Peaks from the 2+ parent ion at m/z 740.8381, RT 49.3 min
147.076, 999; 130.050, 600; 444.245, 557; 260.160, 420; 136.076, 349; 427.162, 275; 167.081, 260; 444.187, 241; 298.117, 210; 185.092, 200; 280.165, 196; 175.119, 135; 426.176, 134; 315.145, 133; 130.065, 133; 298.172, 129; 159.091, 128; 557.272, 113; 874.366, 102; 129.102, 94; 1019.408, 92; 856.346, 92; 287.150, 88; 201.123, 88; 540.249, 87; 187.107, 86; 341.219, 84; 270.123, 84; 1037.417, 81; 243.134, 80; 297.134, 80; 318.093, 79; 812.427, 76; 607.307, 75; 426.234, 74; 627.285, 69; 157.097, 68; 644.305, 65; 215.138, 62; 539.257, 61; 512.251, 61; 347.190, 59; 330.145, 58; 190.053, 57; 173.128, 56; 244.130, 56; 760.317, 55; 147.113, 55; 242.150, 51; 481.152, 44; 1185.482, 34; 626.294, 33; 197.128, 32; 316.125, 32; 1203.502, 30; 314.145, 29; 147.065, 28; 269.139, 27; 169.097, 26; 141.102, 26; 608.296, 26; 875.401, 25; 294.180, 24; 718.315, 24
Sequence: QWEISDDYPSLQ
How sure: near certain
Modifications: none; Molecular formula: C66H93N15O24; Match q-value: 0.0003; Observed mass: 1479.662 Da; Order not shown by the fragments: Q1-W2
Peak assignments: 147.076 (y(1)) | 130.050 (y(1)-NH3) | 444.245 (y(4)) | 260.160 (y(2)) | 136.076 (immonium Y) | 427.162 (b(3)-NH3) | 167.081 (int(PS-H2O)) | 444.187 (b(3)) | 298.117 (b(2)-NH3) | 185.092 (int(PS)) | 426.176 (b(3)-H2O) | 315.145 (b(2)) | 159.091 (immonium W) | 557.272 (b(4)) | 1019.408 (b(8)-H2O) | 856.346 (b(7)-H2O) | 287.150 (a(2)) | 201.123 (int(IS)) | 540.249 (b(4)-NH3) | 1037.417 (b(8)) | 243.134 (y(2)-NH3) | 297.134 (b(2)-H2O) | 318.093 (int(SDD)) | 607.307 (y(5)) | 426.234 (y(4)-H2O) | 157.097 (int(PS-CO)) | 644.305 (b(5)) | 539.257 (b(4)-H2O) | 347.190 (y(3)) | 173.128 (int(IS-CO)) | 242.150 (y(2)-H2O) | 626.294 (b(5)-H2O) | 1203.502 (b(10)-H2O)

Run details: Sampled organism(s): Homo sapiens. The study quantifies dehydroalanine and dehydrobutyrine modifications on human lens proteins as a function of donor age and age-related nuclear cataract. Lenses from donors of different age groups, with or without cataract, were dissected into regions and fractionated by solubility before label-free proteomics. Sample details: material: lens fiber cells; extract: urea-insoluble fraction; lens region: outer nucleus. Protein digestion was performed with trypsin. The mass spectrometer used was Q Exactive, with HCD as the fragmentation method.